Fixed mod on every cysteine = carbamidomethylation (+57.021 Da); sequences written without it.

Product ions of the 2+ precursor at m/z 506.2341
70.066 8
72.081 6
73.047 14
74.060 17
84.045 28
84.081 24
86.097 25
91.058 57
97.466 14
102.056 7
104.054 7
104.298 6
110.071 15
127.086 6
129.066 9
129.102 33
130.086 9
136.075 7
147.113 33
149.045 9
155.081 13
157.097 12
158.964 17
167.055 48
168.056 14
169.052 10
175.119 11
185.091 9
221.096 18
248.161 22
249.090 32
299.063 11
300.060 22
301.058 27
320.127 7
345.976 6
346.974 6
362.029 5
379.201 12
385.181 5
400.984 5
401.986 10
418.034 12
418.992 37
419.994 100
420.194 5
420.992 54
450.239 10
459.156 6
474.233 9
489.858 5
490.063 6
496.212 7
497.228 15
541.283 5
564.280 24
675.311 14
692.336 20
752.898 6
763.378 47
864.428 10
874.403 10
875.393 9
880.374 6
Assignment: M(ox)TAQNAMTK (firm)
Formula: C39H70N12O15S2 | Calculated monoisotopic mass: 1010.4525 Da | Mass error: +1.1 ppm | Intensity explained: 38% | Bonds covered: 8 of 8 | Order taken from the database: none
What each peak is:
- y1, 147.113
- y2, 248.161
- y3, 379.201
- y4, 450.239
- y5, 564.280
- y6, 692.336
- y7, 763.378
- y8, 864.428
- b2, 249.090
- b3, 320.127
- y1-H2O, 129.102
- y1-NH3, 130.086
- y6-NH3, 675.311
- b2-CH4SO, 185.091
- a2, 221.096
- precursor-CH4SO++, 474.233
- precursor-H2O++, 497.228
- internal-AQNA, 385.181
- Imm-T, 74.060
- Imm-Q-NH3, 84.045
- Imm-K-NH3, 84.081
- Imm-M, 104.054

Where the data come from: The sample was taken from Homo sapiens. Spectra from Q Exactive.